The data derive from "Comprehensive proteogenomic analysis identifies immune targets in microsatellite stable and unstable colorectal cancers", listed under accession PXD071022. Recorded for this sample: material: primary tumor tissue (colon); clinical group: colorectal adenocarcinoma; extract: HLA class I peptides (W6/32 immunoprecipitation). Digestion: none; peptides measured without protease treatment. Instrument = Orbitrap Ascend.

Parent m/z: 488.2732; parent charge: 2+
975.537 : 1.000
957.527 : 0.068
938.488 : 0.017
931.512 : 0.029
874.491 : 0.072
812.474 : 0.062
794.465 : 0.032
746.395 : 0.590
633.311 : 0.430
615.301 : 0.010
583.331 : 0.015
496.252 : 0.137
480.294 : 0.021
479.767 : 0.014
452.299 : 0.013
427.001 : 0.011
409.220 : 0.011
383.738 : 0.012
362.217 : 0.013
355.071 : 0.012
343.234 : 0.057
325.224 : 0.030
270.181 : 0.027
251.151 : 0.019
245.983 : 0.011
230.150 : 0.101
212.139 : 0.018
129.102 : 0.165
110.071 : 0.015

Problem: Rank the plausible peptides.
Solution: {"TKLHSRAY": "near certain"}

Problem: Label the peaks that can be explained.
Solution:
imm(H) 110.071
b2-H2O 212.139
b2 230.150
internal LH 251.151
b3-H2O 325.224
b3 343.234
b6²⁺ 362.217
y3 409.220
a4 452.299
b4 480.294
y4 496.252
y5-H2O 615.301
y5 633.311
y6 746.395
b7 794.465
y7 874.491
parent 975.537